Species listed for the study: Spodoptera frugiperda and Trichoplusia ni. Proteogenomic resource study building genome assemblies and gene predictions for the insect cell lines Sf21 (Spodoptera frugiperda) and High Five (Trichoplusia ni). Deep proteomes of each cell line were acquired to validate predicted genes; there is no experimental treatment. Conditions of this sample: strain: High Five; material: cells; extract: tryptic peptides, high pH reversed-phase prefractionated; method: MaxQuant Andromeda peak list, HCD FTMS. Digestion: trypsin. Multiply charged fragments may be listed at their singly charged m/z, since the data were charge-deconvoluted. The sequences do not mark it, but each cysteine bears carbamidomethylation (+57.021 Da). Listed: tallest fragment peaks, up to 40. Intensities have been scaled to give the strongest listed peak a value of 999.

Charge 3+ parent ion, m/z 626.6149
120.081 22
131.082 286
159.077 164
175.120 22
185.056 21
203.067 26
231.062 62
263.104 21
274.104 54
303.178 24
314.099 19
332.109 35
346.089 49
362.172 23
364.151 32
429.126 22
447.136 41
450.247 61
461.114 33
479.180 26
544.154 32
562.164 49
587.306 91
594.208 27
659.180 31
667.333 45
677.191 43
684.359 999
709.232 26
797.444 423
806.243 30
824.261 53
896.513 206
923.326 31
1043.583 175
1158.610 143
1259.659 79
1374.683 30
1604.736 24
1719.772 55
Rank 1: SADDDDTDFVLPHFQR - 0.99
Modifications: none
Formula: C81H116N22O30
Theoretical neutral mass: 1876.8228 Da
Intensity explained: 90%
Bonds covered: 13 of 15
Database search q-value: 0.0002
Peak labels:
120.081 22 immonium F
131.082 286 a2
159.077 164 b2
175.120 22 y1
185.056 21 unknown
203.067 26 int DD-28
231.062 62 int DD
263.104 21 int DF
274.104 54 b3
303.178 24 y2
314.099 19 int DDT-18
332.109 35 int DDT
346.089 49 int DDD
362.172 23 int DFV
364.151 32 int TDF
429.126 22 unknown
447.136 41 int DDDT
450.247 61 y3
461.114 33 int DDDD
479.180 26 int DTDF
544.154 32 unknown
562.164 49 unknown
587.306 91 y4
594.208 27 unknown
659.180 31 unknown
667.333 45 y5-17
677.191 43 unknown
684.359 999 y5
709.232 26 unknown
797.444 423 y6
806.243 30 unknown
824.261 53 unknown
896.513 206 y7
923.326 31 unknown
1043.583 175 y8
1158.610 143 y9
1259.659 79 y10
1374.683 30 y11
1604.736 24 y13
1719.772 55 y14